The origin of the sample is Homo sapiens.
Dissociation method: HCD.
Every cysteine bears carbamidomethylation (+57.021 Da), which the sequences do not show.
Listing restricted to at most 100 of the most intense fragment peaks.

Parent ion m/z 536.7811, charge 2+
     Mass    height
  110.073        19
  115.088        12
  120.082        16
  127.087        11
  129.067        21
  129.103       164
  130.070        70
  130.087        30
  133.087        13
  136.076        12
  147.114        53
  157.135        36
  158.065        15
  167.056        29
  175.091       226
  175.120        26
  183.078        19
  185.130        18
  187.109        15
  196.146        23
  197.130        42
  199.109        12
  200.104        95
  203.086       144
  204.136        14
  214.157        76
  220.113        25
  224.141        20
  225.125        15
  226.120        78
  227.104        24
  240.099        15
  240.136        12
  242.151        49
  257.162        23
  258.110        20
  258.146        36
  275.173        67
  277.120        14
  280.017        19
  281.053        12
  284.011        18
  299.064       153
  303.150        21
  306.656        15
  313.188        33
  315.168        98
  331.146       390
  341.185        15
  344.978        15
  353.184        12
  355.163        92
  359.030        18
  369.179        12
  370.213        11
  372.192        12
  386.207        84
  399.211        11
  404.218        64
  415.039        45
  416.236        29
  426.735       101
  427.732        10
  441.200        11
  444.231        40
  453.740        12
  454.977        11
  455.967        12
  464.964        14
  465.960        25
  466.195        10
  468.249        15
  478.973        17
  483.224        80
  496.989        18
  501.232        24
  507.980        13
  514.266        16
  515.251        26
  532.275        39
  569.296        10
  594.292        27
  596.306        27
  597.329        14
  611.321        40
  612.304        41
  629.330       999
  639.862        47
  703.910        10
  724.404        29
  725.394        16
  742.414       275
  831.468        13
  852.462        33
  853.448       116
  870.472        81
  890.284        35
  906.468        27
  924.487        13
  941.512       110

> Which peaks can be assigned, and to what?
147.114,y1
275.173,y2
404.218,y3
532.275,y4
629.330,y5
315.168,y5(2+)
742.414,y6
870.472,y7
941.512,y8
203.086,b2
331.146,b3
444.231,b4
129.103,y1-H2O
130.087,y1-NH3
257.162,y2-H2O
258.146,y2-NH3
386.207,y3-H2O
514.266,y4-H2O
515.251,y4-NH3
611.321,y5-H2O
612.304,y5-NH3
306.656,y5-NH3(2+)
724.404,y6-H2O
725.394,y6-NH3
852.462,y7-H2O
853.448,y7-NH3
426.735,y7-H2O(2+)
924.487,y8-NH3
175.091,a2
303.150,a3
416.236,a4
200.104,AQ internal
214.157,QL-CO internal
226.120,PQ internal
240.099,QE-H2O internal
242.151,QL internal
258.110,QE internal
313.188,AQL internal
355.163,PQE internal
468.249,LPQE internal
483.224,PQEQ internal

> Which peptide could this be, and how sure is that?
* MAQLPQEQK, 0.99

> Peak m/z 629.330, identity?
The ion observed at m/z 629.330 is y5. It represents the last 5 residues (PQEQK), charge 1+.

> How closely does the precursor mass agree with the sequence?
From the calculated m/z, 536.7764, an error of +8.7 ppm follows.